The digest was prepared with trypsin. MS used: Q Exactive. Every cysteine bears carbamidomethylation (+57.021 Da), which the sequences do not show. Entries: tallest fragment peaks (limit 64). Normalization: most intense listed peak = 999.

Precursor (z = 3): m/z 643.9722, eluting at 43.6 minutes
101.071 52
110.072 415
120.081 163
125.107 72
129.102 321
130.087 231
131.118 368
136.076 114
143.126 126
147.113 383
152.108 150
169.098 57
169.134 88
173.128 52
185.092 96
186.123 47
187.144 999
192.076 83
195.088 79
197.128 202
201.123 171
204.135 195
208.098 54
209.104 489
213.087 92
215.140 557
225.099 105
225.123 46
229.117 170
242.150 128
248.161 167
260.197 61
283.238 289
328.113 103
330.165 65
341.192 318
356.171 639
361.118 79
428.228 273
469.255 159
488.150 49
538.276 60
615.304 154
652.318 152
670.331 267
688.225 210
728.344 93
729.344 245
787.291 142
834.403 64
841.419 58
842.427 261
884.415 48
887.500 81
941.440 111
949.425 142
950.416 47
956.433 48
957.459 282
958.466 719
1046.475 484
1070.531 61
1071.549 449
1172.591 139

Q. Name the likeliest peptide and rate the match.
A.
1. AHFISNVDPDDCAEVLK - 99%

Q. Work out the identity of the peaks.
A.
  147.11 y1
  260.20 y2
  834.40 y7
  949.43 y8
  1046.48 y9
  209.10 b2
  356.17 b3
  469.26 b4
  670.33 b6
  884.42 b8
  129.10 y1-H2O
  130.09 y1-NH3
  538.28 b5-H2O
  652.32 b6-H2O
  328.11 int(DPD)
  361.12 int(CAE)
  688.23 int(PDDCAE)
  110.07 Imm-H
  120.08 Imm-F

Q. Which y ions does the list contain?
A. y1, y2, y7, y8 and y9.